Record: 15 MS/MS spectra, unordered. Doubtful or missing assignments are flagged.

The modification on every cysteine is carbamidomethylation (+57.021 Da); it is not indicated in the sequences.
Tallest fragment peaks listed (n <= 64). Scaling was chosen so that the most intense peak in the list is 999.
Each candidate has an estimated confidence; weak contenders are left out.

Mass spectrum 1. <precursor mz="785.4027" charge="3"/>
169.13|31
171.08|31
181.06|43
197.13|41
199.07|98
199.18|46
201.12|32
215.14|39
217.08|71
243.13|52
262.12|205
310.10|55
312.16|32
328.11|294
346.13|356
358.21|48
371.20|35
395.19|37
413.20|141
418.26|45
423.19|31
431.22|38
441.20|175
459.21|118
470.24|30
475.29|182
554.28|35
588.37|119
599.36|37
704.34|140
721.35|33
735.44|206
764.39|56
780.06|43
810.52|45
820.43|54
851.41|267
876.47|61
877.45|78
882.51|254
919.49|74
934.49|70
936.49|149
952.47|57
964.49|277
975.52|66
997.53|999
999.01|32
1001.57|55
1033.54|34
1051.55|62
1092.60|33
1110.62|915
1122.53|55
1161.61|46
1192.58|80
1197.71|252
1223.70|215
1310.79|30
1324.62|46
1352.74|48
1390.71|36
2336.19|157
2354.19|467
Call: VEAGSTCAVFGLGAVGLAVVMGCK as its M+1 isotope
Match confidence: low, 45%
Fragment assignments:
201.12: a2
764.39: y7
877.45: y8
934.49: y9
999.01: y20 2+
1033.54: y10
1161.61: y12
1192.58: b12

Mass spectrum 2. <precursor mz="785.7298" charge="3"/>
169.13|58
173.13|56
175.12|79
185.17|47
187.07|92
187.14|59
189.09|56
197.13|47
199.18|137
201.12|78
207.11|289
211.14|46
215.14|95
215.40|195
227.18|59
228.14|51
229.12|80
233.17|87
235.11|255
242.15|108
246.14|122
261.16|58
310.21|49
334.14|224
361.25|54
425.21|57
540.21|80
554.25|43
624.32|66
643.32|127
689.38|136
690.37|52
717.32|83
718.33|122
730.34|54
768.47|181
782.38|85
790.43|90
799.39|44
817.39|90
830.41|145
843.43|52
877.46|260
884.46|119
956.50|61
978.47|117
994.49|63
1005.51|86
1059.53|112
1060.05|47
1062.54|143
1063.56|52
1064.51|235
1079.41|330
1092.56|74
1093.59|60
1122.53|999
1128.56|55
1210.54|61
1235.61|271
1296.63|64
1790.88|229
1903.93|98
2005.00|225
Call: STSDLAELLQSFGGASTGGDVLTK as its M+1 isotope
Match confidence: high, 90%
Fragment assignments:
189.09: b2
361.25: y3
689.38: y7
790.43: y8
799.39: b8-H2O
817.39: b8
877.46: y9
1005.51: y11
1062.54: y12
1128.56: b11-NH3
1296.63: y14

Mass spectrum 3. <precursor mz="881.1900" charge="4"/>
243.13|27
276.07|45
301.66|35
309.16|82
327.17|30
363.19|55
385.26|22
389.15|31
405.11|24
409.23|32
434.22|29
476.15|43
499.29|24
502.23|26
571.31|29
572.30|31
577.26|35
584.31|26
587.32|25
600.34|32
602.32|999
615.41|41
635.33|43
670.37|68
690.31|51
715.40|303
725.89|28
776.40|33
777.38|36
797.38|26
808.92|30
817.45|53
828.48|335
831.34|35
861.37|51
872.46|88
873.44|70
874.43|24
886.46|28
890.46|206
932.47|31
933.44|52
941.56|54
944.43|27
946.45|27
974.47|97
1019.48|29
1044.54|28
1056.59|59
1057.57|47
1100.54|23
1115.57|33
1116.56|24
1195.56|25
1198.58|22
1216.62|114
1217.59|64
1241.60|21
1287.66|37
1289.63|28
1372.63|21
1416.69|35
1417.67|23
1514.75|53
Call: LAN(+0.98)GTIVGYPGATAYEGNILEAECDILIPAASEK
Match confidence: moderate, 80%
Fragment assignments:
243.13: int. LE
276.07: int. CD
301.66: y6 2+
327.17: int. PGAT
363.19: y3
389.15: int. CDI
434.22: y4
476.15: int. AECD
502.23: int. CDIL
571.31: b6
584.31: y6-H2O
602.32: y6
670.37: b7
715.40: y7
828.48: y8
872.46: b9-H2O
873.44: b9-NH3
886.46: y16 2+
890.46: b9
941.56: y9
1044.54: b11
1056.59: y10
1115.57: b12
1195.56: y22-NH3 2+
1216.62: b13
1287.66: b14
1416.69: y13
1417.67: y27-H2O 2+

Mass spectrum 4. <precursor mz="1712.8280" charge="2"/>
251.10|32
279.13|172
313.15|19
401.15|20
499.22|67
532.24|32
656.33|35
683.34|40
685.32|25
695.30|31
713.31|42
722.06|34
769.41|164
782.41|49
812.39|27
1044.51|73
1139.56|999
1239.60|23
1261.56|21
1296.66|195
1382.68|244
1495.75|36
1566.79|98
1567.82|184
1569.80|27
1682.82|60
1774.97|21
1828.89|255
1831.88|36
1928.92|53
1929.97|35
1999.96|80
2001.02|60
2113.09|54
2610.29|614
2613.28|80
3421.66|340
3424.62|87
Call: SYIEGYVPSQADIAVFDALSGVPSADLCHALR as its M+3 isotope
Match confidence: high, 90%
Fragment assignments:
251.10: b2
313.15: int. PSQ
499.22: int. PSQAD
532.24: b5-H2O
656.33: y5
695.30: b6-H2O
713.31: b6
769.41: y6
812.39: b7
1139.56: y10
1296.66: y25-H2O 2+
1382.68: y13
1495.75: y14
1566.79: y15
1828.89: y17
2610.29: y25
3421.66: p

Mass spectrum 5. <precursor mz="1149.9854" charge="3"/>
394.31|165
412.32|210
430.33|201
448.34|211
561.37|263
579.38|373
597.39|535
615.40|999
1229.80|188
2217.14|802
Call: KKVPVQVPKPKPPLTDQNVSRPVTSTVSQYK as its M+2 isotope
Match confidence: very low, 35%
Other contenders: KKVPVQVPKPKPPLTDQN(+0.98)VSRPVTSTVSQYK as its M+1 isotope - very low, 10%
Fragment assignments for the leading candidate:
615.40: b11 2+
1229.80: b11
2217.14: y20

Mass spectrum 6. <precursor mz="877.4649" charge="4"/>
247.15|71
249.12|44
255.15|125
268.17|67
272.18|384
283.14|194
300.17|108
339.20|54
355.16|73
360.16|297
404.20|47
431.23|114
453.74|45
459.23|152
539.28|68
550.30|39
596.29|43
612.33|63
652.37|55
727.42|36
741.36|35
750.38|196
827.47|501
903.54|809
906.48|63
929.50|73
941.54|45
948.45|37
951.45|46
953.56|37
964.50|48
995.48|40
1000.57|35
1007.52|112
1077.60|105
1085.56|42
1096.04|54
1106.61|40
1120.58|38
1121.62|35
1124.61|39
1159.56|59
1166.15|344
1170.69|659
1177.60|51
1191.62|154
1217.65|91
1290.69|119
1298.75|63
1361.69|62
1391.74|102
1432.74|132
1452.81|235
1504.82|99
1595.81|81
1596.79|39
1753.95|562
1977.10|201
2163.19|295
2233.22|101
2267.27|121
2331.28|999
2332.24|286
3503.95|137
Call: YGVGPYITSGPVVAAYPFDVPGQPGIPQIVAFTK as its M+1 isotope
Match confidence: high, 90%
Fragment assignments:
268.17: int. PGI
283.14: int. PGQ
339.20: int. IPQ
360.16: int. PFD
431.23: int. GPYI
459.23: int. PFDV
550.30: int. PGQPGI
750.38: b7
903.54: y8
995.48: b10
1170.69: y11
1191.62: b12
1290.69: b13
1298.75: y12
1361.69: b14
1432.74: b15
1452.81: y14
1595.81: b16

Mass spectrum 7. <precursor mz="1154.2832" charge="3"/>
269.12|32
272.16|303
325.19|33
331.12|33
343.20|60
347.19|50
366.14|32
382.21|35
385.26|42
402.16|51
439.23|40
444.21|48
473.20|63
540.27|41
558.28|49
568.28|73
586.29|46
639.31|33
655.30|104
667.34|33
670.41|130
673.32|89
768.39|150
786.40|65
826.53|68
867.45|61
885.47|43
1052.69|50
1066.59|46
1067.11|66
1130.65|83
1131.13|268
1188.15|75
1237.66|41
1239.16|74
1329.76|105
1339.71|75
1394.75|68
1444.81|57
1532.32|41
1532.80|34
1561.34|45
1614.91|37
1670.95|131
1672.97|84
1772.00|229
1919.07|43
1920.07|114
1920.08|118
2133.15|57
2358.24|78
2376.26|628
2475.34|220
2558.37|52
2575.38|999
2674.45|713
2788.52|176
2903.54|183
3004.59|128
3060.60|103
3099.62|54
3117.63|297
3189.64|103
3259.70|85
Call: SIAAGGTDIVTVDGAN(+0.98)VFTGGLNNYLLRPIIAEK
Match confidence: low, 55%
Other contenders: SIAAGGTDIVTVDGANVFTGGLNNYLLRPIIAEK as its M+1 isotope - very low, 15%; SIAAGGTDIVTVDGANVFTGGLN(+0.98)NYLLRPIIAEK - very low, 5%; SIAAGGTDIVTVDGANVFTGGLNN(+0.98)YLLRPIIAEK - very low, 5%
Fragment assignments for the leading candidate:
272.16: b3
325.19: b4-H2O
331.12: int. GGTD
343.20: b4
347.19: y3
382.21: b5-H2O
439.23: b6-H2O
540.27: b7-H2O
558.28: b7
655.30: b8-H2O
670.41: y6
673.32: b8
768.39: b9-H2O
786.40: b9
826.53: y7
867.45: b10-H2O
885.47: b10
1052.69: y9
1067.11: y19 2+
1131.13: y21 2+
1394.75: y26 2+
1670.95: y15
1772.00: y16
1919.07: y17
2133.15: y19
2358.24: y22-H2O
2376.26: y22
2475.34: y23
2558.37: y24-H2O
2788.52: y26
2903.54: y27
3004.59: y28
3189.64: y31

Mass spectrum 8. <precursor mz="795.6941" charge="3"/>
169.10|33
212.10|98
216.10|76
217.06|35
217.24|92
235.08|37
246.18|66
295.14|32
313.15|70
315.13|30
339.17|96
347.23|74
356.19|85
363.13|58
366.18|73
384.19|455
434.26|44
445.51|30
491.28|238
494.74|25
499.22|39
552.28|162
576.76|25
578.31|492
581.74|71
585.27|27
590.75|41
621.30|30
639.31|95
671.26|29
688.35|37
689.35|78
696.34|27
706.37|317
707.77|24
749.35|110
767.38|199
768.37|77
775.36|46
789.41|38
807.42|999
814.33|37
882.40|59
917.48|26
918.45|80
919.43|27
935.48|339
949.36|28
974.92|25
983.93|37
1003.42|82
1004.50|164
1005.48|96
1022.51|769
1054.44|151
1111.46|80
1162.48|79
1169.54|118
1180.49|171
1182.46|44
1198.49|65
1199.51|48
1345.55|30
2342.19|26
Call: unknown

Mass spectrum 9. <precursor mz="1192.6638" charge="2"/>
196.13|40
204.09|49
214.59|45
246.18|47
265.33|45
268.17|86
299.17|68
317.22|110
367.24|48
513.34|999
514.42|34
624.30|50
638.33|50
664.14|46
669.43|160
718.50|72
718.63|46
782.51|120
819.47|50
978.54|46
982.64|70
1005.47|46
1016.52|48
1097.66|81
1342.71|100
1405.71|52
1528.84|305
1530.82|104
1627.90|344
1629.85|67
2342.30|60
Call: AIGSGAQGIVCSALDTVLGVPVAVK as its M+2 isotope
Match confidence: high, 90%
Fragment assignments:
246.18: y2
268.17: int. PVA
299.17: int. QGI
317.22: y3
367.24: int. LGVP
513.34: y5
624.30: b8-H2O
669.43: y7
782.51: y8
982.64: y10
1097.66: y11
1528.84: y15
1627.90: y16

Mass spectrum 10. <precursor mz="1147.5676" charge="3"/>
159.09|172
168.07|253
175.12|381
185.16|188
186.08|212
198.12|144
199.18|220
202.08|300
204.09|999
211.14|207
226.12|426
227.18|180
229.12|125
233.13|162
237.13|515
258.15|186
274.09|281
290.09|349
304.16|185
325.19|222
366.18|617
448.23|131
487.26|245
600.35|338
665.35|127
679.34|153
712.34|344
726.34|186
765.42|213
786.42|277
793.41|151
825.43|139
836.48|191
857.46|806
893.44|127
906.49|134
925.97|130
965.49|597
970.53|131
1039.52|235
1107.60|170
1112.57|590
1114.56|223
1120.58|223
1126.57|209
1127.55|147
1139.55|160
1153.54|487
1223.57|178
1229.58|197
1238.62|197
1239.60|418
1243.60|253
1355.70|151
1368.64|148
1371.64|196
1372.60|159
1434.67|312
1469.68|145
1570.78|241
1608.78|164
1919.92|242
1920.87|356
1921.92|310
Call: VHEFQAINAEVVACSVDSQFTHLAWINTPR as its M+1 isotope
Match confidence: high, 95%
Fragment assignments:
159.09: W immonium
175.12: y1
237.13: b2
366.18: b3
487.26: y4
600.35: y5
712.34: b6
786.42: y6
825.43: b7
857.46: y7
970.53: y8
1107.60: y9
1139.55: b10
1238.62: b11
1355.70: y11
1570.78: y13

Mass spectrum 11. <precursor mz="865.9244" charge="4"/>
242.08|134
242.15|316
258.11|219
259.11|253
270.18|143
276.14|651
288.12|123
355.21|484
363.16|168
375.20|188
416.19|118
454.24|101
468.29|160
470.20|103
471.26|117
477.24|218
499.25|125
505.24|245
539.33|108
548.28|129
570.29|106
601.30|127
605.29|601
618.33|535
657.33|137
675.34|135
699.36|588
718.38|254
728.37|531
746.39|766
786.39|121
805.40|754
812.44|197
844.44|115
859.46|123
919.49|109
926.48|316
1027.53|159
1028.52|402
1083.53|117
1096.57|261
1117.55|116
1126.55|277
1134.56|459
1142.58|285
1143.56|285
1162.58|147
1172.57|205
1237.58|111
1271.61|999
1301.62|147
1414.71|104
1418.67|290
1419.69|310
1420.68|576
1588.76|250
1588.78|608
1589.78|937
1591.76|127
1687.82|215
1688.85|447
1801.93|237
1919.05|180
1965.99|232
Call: FQSSAVM(+15.99)ALQEASEAYLVGLFGDTNLCAIHAK as its M+3 isotope
Match confidence: high, 85%
Fragment assignments:
259.11: b2-NH3
270.18: int. LVG
276.14: b2
288.12: int. EAS
355.21: y3
363.16: b3
375.20: int. GLFG
468.29: y4
539.33: y5
699.36: y6
812.44: y7
926.48: y8
1027.53: y9
1142.58: y10
1419.69: y26 2+
1591.76: y30 2+

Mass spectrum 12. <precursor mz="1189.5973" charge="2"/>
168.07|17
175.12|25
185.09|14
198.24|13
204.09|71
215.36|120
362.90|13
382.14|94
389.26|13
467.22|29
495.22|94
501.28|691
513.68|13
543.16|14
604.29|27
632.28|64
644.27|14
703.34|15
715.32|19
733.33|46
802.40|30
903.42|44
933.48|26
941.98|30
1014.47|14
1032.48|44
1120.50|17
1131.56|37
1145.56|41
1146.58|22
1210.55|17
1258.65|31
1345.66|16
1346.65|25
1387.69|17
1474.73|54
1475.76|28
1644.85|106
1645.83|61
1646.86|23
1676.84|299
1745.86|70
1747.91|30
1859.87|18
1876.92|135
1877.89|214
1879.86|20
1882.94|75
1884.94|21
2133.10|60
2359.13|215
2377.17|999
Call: DEHLHTGLSELLTEVSDPQTR as its M+1 isotope
Match confidence: high, 90%
Fragment assignments:
175.12: y1
382.14: b3
467.22: a4
495.22: b4
501.28: y4
604.29: a5
632.28: b5
703.34: y6
715.32: b6-H2O
733.33: b6
802.40: y7
903.42: b8
933.48: y17-NH3 2+
941.98: y17 2+
1014.47: y9-H2O
1032.48: y9
1131.56: y20 2+
1145.56: y10
1258.65: y11
1345.66: b12
1346.65: b12 isotope
1387.69: y12
1474.73: y13
1644.85: y15
1745.86: y16
1876.92: b17
1882.94: y17
2133.10: y19
2377.17: p

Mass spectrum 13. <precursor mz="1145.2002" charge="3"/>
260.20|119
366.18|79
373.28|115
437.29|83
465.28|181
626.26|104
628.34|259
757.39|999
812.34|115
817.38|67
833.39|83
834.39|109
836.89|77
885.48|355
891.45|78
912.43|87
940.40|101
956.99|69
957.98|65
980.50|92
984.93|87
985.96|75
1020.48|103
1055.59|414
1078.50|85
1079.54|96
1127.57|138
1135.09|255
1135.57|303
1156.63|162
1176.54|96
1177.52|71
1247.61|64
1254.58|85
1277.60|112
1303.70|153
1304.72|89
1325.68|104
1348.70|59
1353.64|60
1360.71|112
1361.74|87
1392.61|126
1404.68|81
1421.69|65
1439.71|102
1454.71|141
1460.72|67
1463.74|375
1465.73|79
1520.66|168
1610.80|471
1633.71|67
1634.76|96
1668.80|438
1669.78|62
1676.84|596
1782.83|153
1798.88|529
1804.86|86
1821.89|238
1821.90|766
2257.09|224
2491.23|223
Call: EGSTHNWQHVTDQIGMFCFTGLKPEQVER as its M+2 isotope
Match confidence: very high, 98%
Fragment assignments:
626.26: b6
757.39: y6
812.34: b7
817.38: b14 2+
836.89: b15-H2O 2+
885.48: y7
940.40: b8
984.93: b17 2+
1055.59: y9
1156.63: y10
1176.54: b10
1303.70: y11
1392.61: b12
1460.72: y24 2+
1463.74: y12
1520.66: b13
1610.80: y13
1633.71: b14
1798.88: y15

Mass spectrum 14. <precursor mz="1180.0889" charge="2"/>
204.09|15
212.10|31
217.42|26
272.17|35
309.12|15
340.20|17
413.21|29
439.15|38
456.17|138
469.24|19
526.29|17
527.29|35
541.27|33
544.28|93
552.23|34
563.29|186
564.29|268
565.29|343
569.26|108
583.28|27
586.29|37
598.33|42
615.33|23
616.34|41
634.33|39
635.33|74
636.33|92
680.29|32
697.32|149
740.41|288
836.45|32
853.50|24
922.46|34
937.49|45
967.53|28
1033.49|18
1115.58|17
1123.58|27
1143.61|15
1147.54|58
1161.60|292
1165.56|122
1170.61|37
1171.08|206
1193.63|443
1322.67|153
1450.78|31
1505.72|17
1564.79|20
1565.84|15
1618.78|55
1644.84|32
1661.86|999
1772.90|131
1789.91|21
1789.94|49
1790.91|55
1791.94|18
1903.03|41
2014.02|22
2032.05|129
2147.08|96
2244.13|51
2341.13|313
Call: NPDEIQPNKEPENIPVGTNPR as its M+1 isotope
Match confidence: very high, 99%
Fragment assignments:
212.10: b2
272.17: y2
309.12: b3-H2O
340.20: int. PNK
439.15: b4-NH3
456.17: b4
469.24: int. PNKE
541.27: a5
544.28: y5
552.23: b5-NH3
569.26: b5
583.28: b10 2+
680.29: b6-NH3
697.32: b6
740.41: y7
853.50: y8
967.53: y9
1147.54: b10-H2O
1165.56: b10
1171.08: p-NH3 2+
1193.63: y11
1322.67: y12
1450.78: y13
1564.79: y14
1618.78: b14
1644.84: y15-NH3
1661.86: y15
1772.90: y16-NH3
1789.91: y16
1790.91: y16 isotope
1903.03: y17
2014.02: y18-H2O
2032.05: y18
2147.08: y19
2244.13: y20

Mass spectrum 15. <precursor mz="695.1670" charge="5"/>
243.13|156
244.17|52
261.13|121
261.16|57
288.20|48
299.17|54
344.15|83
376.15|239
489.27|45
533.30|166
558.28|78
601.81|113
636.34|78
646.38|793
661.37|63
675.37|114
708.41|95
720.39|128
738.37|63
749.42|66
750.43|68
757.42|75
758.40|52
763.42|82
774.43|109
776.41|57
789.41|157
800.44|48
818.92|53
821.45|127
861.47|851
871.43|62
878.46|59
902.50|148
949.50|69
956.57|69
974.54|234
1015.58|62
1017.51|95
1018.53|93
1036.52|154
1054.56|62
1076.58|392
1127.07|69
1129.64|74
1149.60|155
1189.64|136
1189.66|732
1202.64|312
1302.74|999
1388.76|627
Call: TGHKPELLEALLITTNPYDYPMISQGEITVK
Match confidence: high, 90%
Fragment assignments:
243.13: int. EL
376.15: int. PYD
646.38: y6
708.41: b13 2+
750.43: b14-NH3 2+
757.42: y7-NH3
763.42: b7
774.43: y7
800.44: b15-H2O 2+
861.47: y8
974.54: y9
1076.58: b10
1127.07: b20-NH3 2+
1189.64: y21-H2O 2+
1189.66: b11
1202.64: y11
1302.74: b12

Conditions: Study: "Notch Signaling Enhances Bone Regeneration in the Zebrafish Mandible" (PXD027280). Species: Danio rerio. Digestion enzyme: trypsin. Recorded on Q Exactive HF. The peak lists were processed by MaxQuant, which moves fragments of known charge to their 1+ m/z.